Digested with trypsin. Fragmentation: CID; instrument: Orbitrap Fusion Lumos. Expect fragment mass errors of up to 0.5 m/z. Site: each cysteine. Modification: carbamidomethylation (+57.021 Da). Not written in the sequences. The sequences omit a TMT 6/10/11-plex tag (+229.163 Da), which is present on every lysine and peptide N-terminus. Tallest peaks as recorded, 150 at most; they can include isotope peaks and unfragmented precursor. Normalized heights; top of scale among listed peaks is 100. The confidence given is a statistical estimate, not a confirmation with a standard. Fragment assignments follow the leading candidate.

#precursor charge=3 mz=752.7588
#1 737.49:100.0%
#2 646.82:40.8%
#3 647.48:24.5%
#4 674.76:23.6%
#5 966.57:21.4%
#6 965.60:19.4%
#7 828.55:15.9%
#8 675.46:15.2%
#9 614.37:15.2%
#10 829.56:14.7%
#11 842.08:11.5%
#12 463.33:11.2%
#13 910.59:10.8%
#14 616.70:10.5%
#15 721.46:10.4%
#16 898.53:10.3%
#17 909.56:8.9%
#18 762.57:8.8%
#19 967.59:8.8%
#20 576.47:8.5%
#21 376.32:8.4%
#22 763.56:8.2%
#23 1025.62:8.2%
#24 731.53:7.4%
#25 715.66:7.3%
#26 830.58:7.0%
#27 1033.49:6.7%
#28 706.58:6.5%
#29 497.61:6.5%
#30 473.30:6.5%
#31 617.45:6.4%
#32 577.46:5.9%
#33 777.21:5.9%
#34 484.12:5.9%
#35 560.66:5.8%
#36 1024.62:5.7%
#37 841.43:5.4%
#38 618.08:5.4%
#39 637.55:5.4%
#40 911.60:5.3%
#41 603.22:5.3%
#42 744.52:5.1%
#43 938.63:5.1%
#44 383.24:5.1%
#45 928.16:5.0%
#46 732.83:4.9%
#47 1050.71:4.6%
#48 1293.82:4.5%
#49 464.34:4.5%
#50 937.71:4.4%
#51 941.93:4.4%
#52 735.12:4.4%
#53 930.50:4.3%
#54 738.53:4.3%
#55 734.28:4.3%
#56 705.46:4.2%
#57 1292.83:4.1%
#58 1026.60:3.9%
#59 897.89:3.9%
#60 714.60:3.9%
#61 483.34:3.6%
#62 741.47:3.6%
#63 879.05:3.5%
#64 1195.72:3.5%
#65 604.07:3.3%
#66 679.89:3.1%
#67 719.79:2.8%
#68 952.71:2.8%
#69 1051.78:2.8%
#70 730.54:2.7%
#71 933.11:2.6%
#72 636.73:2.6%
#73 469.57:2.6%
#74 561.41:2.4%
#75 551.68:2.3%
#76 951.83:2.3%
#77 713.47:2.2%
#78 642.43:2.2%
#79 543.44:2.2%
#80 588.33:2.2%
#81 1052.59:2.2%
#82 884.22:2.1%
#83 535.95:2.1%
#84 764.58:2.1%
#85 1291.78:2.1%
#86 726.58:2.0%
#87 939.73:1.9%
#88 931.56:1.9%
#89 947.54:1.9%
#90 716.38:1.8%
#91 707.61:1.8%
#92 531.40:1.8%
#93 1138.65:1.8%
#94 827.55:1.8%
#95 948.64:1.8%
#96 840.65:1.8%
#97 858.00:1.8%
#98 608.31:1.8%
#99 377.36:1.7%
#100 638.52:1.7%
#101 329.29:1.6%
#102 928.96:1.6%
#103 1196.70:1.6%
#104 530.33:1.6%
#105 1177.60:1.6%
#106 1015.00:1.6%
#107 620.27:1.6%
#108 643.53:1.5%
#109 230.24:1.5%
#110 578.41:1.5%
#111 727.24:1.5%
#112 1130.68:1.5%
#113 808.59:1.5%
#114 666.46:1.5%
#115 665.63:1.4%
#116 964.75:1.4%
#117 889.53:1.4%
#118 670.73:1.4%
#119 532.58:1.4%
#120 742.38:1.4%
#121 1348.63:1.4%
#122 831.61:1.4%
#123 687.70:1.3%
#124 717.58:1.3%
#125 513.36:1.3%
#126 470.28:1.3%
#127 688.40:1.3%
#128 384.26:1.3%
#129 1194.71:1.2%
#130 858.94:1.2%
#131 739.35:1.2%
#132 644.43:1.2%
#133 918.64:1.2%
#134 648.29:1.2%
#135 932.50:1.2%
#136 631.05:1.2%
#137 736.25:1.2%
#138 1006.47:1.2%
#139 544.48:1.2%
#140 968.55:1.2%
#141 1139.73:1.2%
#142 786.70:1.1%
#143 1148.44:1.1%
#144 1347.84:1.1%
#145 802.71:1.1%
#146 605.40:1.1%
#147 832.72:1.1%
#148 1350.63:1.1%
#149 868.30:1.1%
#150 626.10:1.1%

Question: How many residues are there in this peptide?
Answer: Residues: 17.

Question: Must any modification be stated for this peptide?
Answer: Nope.

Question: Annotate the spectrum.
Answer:
m/z 646.82: y10 2+
m/z 674.76: b11 2+
m/z 965.60: b7
m/z 828.55: b6
m/z 463.33: y2
m/z 616.70: b10 2+
m/z 909.56: y6
m/z 762.57: y5
m/z 576.47: y3
m/z 376.32: y1
m/z 1024.62: y7
m/z 744.52: y5-H2O
m/z 464.34: y2 13C
m/z 705.46: y4
m/z 483.34: b7 2+
m/z 713.47: b5
m/z 642.43: b4
m/z 543.44: b3
m/z 1291.78: y10
m/z 377.36: y1 13C

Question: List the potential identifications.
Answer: VTIVADHPGIDFGELSK 99%

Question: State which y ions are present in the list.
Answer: y1, y2, y3, y4, y5, y6, y7 and y10.

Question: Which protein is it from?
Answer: HMG domain-containing protein 4 (HMGXB4, Q9UGU5), residues 423 to 439.